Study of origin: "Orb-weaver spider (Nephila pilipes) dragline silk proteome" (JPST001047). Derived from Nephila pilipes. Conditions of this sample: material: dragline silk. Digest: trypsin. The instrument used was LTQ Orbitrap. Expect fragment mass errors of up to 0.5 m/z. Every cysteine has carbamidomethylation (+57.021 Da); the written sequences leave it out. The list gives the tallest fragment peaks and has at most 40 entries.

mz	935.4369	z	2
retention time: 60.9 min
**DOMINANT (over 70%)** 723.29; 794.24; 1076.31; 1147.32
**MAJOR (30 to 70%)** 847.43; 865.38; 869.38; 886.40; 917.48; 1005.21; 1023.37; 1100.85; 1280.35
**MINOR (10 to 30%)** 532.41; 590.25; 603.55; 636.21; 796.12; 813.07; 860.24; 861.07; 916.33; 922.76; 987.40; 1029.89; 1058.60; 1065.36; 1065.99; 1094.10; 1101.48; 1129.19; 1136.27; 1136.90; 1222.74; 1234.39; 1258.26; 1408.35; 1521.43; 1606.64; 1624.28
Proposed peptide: NYALQSGLSAAASNEM[+15.9949]LN (prob. 99%)
Modifications: oxidation on M16; Formula: C77H124N22O30S; Calculated mass: 1868.8574 Da; Error: +1.0 ppm; Intensity explained: 60%; From protein: Major ampullate spidroin 3B variant 1 (MaSp3B1, A0A8X6QY90); Cleavage: one end was not made by the enzyme
Annotated peaks: [(590.25, "b5+"), (636.21, "y5+"), (723.29, "y6+"), (794.24, "y7+"), (847.43, "b8+"), (865.38, "y8+"), (916.33, "b9-H2O+"), (987.40, "b10-H2O+"), (1005.21, "b10+"), (1023.37, "y10+"), (1076.31, "b11+"), (1136.27, "y11+"), (1147.32, "b12+"), (1234.39, "b13+"), (1280.35, "y13+"), (1408.35, "y14+"), (1521.43, "y15+"), (1606.64, "b16-H2O+"), (1624.28, "b16+")]